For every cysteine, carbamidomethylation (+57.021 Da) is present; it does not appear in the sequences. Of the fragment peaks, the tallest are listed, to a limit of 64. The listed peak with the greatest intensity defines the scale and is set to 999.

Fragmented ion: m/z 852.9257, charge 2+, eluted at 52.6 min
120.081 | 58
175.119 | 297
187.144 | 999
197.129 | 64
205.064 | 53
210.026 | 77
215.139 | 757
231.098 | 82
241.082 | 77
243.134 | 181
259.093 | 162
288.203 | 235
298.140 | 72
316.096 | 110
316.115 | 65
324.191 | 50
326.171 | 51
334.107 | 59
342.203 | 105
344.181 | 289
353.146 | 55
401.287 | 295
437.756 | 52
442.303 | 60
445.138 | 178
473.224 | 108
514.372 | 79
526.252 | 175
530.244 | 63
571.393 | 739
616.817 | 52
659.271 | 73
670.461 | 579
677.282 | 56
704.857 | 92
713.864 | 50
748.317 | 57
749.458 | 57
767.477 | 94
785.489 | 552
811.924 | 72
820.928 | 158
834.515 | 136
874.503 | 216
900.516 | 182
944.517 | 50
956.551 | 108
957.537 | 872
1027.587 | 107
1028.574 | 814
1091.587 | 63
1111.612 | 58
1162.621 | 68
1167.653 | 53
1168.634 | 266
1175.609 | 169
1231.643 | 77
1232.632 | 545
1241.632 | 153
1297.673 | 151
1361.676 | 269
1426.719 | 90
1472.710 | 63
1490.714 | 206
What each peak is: 175.119 -> y1 +R, 288.203 -> y2 +L, 401.287 -> y3 +L, 514.372 -> y4 +L, 571.393 -> y5 +G, 670.461 -> y6 +V, 785.489 -> y7 +N(deam), 900.516 -> y8 +D, 957.537 -> y9 +G, 1028.574 -> y10 +A, 1175.609 -> y11 +M(ox), 1232.632 -> y12 +G, 616.817 -> y12(2+), 1361.676 -> y13 +E, 1490.714 -> y14 +E, 215.139 -> b2 +TL, 344.181 -> b3 +E, 473.224 -> b4 +E, 530.244 -> b5 +G, 677.282 -> b6 +M(ox), 748.317 -> b7 +A, 1111.612 -> y11-64, 1168.634 -> y12-64, 1297.673 -> y13-64, 1426.719 -> y14-64, 1472.710 -> y14-18, 197.129 -> b2-18, 326.171 -> b3-18, 659.271 -> b6-18, 187.144 -> a2, 820.928 -> prec-64(2+), 205.064 -> internal-GM(ox), 231.098 -> internal-EE-28, 241.082 -> internal-EE-18, 243.134 -> internal-LE, 259.093 -> internal-EE, 316.096 -> internal-EGM(ox)-18, 316.115 -> internal-EEG, 334.107 -> internal-EGM(ox)
Candidate: TLEEGM(ox)AGDN(deam)VGLLLR
ID confidence: almost certain, 99%
Competing matches: nothing close
Mods: oxidation on M6 and deamidation on N10
Molecular formula: C71H121N19O27S
Calculated mass: 1703.8400 Da
Mass error: -1.8 ppm
Matched intensity: 81%
From protein: Elongation factor Tu (tuf, P74227)
Protein positions: 265-280
Precursor neutral mass: 1703.837 Da
Order taken from the database: T1-L2

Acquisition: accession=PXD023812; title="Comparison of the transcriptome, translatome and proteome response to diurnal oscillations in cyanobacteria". This sample is of Synechocystis sp. PCC 6803 substr. GT-I origin. Conditions of this sample: strain: PCC 6803 substrain GT-I; material: cells; medium: BG-11; setting: turbidostat photobioreactor, artificial day-night light regime, 7% CO2. Digested with trypsin. The instrument was Q Exactive HF, and the fragmentation method was HCD.